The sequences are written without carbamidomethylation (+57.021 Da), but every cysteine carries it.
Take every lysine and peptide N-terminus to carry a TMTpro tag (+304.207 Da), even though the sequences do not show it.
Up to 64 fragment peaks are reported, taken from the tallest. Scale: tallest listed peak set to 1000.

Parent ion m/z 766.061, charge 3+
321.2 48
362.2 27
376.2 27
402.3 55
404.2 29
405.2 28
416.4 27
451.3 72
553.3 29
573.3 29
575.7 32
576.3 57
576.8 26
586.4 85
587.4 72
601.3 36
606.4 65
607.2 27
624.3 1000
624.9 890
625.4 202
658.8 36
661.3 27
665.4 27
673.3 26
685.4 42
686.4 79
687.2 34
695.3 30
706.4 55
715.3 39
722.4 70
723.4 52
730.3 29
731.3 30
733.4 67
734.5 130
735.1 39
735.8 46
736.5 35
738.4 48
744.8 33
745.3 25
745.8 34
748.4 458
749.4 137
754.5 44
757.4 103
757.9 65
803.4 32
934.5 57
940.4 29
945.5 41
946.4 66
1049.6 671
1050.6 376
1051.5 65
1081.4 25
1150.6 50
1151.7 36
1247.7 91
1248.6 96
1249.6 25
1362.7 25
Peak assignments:
ion	m/z
y10^2	624.3
b7	1049.6
b7 iso1	1050.6
b4 or b11-H2O^2	734.5
y10	1247.7
b3	606.4
b6	934.5
y9	1150.6
y12^2	738.4
y9 iso1	1151.7
b5-H2O	803.4
y4	553.3
y7	940.4
b3 iso1	607.2
y3	416.4
b1	376.2
y5-NH3	665.4
y11	1362.7
Sequence: ATEQSLDPPIEEEHQLR
Confidence in the match: 0.99
Calculated mass: 2295.1667 Da; Cleavages seen: 9 of 16; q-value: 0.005; Protein match: Centromere protein F (CENPF, P49454); Species: Homo sapiens; Observed mass: 2295.161 Da

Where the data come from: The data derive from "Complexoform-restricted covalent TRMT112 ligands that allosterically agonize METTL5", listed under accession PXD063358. The sample was obtained from Homo sapiens. Experimental condition: strain: Ramos; material: cells; extract: streptavidin enrichment of probe-labelled proteins (protein-directed ABPP); method: TMT multiplex, MS3, Orbitrap; multiplexed conditions: DMSO or competitors FWG-1A, FWG-1B, FWG-2A, FWG-2B (50 µM, 3 h) followed by alkyne probes FWG-3A, FWG-3B, FWG-4A, FWG-4B (10 µM, 1 h); fraction: 03. Cleavage enzyme: trypsin. The method of fragmentation was CID. The fragment scans are low resolution (about ±0.5 m/z).